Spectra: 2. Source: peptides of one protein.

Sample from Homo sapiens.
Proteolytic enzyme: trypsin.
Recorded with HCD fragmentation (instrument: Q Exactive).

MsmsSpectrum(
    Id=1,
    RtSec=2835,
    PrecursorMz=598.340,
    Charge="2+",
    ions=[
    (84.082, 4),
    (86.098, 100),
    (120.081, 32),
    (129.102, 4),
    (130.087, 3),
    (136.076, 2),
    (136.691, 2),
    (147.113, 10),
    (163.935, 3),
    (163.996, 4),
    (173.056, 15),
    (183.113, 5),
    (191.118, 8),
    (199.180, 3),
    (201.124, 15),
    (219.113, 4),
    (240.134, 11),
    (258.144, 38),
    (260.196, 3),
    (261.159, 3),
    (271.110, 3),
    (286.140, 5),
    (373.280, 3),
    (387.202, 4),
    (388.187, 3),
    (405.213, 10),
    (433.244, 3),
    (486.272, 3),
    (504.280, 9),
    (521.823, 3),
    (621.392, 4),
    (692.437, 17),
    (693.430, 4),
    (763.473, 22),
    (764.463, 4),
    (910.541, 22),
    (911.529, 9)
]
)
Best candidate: GDLFAATFLIK, probability 99%
Marked peaks: 86.098 -> imm L/I; 258.144 -> a3; 120.081 -> imm F; 910.541 -> y8; 763.473 -> y7; 692.437 -> y6; 173.056 -> b2; 147.113 -> y1; 191.118 -> internal FA-28; 286.140 -> b3; 621.392 -> y5; 219.113 -> internal FA; 84.082 -> imm K-17; 129.102 -> y1-18; 260.196 -> y2; 373.280 -> y3; 261.159 -> internal LF; 433.244 -> internal ATFL; 130.087 -> y1-17

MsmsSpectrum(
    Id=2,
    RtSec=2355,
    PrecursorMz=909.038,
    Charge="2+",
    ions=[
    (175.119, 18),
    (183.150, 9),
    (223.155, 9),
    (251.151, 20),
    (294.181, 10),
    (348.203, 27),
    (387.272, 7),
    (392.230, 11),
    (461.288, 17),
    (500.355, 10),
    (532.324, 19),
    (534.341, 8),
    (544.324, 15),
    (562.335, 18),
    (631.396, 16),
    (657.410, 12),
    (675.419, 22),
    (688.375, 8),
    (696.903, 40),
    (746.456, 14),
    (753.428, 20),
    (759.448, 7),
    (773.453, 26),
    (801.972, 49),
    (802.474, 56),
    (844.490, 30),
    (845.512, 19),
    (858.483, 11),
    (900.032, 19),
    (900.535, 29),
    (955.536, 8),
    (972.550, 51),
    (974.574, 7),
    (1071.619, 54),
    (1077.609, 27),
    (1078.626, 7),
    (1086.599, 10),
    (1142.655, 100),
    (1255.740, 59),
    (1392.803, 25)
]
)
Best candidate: LTPLHLAVQAGSEIIVR, probability 99%
Marked peaks: 1142.655 -> y11; 1255.740 -> y12; 802.474 -> y15(2+) 13C; 1071.619 -> y10; 972.550 -> y9; 801.972 -> y15(2+); 696.903 -> y13(2+); 844.490 -> y8; 900.535 -> precursor-18(2+) 13C; 348.203 -> internal PLH; 773.453 -> y7; 1392.803 -> y13; 675.419 -> b6; 251.151 -> internal LH; 900.032 -> precursor-18(2+); 532.324 -> internal PLHLA; 175.119 -> y1; 562.335 -> b5; 461.288 -> internal PLHL; 631.396 -> internal PLHLAV; 544.324 -> b5-18; 746.456 -> b7; 657.410 -> b6-18; 294.181 -> b3-18; 500.355 -> y4; 223.155 -> internal LH-28; 534.341 -> a5; 387.272 -> y3

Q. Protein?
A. Rabankyrin-5 (ANKFY1, Q9P2R3).

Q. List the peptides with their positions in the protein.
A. GDLFAATFLIK (300-310), LTPLHLAVQAGSEIIVR (907-923).

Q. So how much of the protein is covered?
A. They account for 28 of the protein's 1169 residues (2%).